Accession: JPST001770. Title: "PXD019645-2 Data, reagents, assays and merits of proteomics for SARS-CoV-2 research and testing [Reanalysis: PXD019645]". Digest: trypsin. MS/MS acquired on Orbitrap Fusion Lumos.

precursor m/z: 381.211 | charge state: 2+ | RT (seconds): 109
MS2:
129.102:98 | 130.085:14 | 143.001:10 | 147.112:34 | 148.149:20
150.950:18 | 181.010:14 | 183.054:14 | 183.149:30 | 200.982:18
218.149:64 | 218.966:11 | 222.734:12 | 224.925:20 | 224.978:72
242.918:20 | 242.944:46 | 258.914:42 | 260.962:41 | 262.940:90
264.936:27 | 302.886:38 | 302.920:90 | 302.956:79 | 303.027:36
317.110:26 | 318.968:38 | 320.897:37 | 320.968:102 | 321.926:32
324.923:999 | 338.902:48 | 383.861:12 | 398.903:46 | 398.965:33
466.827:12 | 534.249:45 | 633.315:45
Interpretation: KVSNDAK [65%]
Peaks accounted for:
y1-H2O+: 129.102
y1-NH3+: 130.085
y1+: 147.112
y2+: 218.149
y5+: 534.249
y6+: 633.315